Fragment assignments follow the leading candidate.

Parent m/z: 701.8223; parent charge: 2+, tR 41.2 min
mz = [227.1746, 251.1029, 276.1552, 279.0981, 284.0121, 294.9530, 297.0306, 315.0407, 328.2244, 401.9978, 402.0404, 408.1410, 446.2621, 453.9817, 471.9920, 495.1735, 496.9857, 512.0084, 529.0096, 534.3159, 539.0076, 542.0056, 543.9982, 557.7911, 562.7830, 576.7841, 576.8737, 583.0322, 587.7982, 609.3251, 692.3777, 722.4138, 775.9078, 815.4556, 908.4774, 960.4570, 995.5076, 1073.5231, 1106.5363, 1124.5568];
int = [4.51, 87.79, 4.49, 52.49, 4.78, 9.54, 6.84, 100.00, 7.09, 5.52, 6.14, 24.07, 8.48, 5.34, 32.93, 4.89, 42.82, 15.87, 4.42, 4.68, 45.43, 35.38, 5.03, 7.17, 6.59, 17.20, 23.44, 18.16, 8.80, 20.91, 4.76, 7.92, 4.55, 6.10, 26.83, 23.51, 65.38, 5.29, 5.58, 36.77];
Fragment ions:
m/z 276.1552: y(2)
m/z 446.2621: y(4)
m/z 609.3251: y(5)
m/z 722.4138: y(6)
m/z 908.4774: y(8)
m/z 995.5076: y(9)
m/z 1124.5568: y(10)
m/z 562.7830: y(10)^2
m/z 279.0981: b(2)
m/z 408.1410: b(3)
m/z 495.1735: b(4)
m/z 1106.5363: y(10)-H2O
m/z 251.1029: a(2)
Interpretation: DYESGQ(+0.98)LYGLEK
Assignment confidence: confident
Other possibilities: none in contention
Molecular formula: C62H91N13O24 | Theoretical neutral mass: 1401.6300 Da | Precursor mass error: +0.0 ppm | Matched intensity: 44% | Bond coverage: 7 of 11 | Protein: La-related protein 1B (LARP1B, Q659C4) | Protein positions: 803-814 | Species: Homo sapiens | Stretches of unproven order: D1-Y2, G5-Q6, G9-L10, E11-K12

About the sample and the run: This sample is of Homo sapiens origin. Cleavage enzyme: trypsin. How were the ions fragmented? By HCD.